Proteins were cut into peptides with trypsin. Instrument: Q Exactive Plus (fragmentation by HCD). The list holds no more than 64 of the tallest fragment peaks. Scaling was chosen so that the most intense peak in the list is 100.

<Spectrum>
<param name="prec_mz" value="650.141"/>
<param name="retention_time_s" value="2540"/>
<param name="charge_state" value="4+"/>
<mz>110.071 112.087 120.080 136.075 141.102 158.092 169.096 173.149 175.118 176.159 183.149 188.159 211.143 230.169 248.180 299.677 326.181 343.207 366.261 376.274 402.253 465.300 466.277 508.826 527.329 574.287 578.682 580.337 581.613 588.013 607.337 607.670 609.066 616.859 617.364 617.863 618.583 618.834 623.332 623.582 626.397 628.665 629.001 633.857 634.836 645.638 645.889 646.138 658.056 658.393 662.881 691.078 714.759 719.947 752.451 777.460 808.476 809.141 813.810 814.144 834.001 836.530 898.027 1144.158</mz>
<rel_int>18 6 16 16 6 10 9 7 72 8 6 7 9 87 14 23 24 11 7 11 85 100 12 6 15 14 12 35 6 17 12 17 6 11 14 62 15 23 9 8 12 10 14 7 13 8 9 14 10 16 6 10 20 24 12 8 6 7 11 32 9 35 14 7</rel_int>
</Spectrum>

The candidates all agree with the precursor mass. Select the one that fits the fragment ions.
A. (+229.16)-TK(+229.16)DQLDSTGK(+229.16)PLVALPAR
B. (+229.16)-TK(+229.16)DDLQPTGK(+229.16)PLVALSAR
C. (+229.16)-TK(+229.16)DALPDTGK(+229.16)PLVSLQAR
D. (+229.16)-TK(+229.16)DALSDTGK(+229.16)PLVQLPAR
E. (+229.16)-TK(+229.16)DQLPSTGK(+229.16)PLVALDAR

A, i.e. (+229.16)-TK(+229.16)DQLDSTGK(+229.16)PLVALPAR.

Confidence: 99%
Identified fragments: {"175.12": "y1", "343.21": "y3", "527.33": "y5", "626.40": "y6", "836.53": "y8", "719.95": "y12²⁺", "777.46": "y13²⁺", "834.00": "y14²⁺", "898.03": "y15²⁺", "402.25": "b3²⁺", "466.28": "b4²⁺", "580.34": "b6²⁺", "588.01": "b10³⁺", "658.06": "b12³⁺", "691.08": "b13³⁺", "714.76": "b14³⁺", "752.45": "b15³⁺", "808.48": "b17³⁺", "158.09": "y1-NH3", "326.18": "y3-NH3", "645.64": "precursor-H2O⁴⁺", "645.89": "precursor-NH3⁴⁺", "112.09": "Imm-R-NH3", "230.17": "tag ion", "646.14": "precursor-NH3⁴⁺ 13C", "658.39": "b12³⁺ 13C"}